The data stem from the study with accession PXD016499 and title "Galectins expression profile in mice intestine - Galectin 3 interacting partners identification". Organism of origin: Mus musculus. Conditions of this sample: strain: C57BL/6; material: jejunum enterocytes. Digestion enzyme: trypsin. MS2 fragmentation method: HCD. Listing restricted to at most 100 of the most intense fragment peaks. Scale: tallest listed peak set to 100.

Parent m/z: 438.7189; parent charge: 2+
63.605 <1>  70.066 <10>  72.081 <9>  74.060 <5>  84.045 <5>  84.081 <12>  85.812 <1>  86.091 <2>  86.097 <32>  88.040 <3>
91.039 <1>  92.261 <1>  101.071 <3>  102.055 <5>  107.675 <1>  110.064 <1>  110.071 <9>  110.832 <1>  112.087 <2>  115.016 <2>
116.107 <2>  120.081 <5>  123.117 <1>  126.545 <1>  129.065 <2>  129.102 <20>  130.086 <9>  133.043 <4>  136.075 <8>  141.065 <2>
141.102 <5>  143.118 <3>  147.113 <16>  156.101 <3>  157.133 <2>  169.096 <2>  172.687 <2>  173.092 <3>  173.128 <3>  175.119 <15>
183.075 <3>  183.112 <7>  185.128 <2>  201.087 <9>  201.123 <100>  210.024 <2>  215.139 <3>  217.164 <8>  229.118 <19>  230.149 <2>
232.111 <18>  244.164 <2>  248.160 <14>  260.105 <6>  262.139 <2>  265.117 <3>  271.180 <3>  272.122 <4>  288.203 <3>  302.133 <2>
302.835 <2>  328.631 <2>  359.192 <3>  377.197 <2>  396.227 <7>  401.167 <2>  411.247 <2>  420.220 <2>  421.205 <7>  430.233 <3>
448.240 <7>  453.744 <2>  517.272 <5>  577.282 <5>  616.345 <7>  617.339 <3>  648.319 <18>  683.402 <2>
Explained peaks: immonium T 74.060 | immonium E-H2O 84.045 | immonium K-NH3 84.081 | immonium L/I 86.097 | a1 88.040 | immonium E 102.055 | y1-H2O 129.102 | y1-NH3 130.086 | y1 147.113 | int(LA-CO) 157.133 | int(AE-CO) 173.092 | int(AE-H2O) 183.075 | int(LA) 185.128 | int(AE) 201.087 | a2 201.123 | b2 229.118 | y2-H2O 230.149 | y2 248.160 | int(AEA) 272.122 | int(AET) 302.133 | y3-H2O 359.192 | int(AEAE) 401.167 | y4-H2O 430.233 | y4 448.240 | y5 577.282 | y6 648.319
Proposed peptides:
1) DLAEAETK | 0.99
Modified residues: none
Matched intensity: 60%
Bonds covered: 5 of 7
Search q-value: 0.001
Species: Mus musculus
Observed mass: 875.423 Da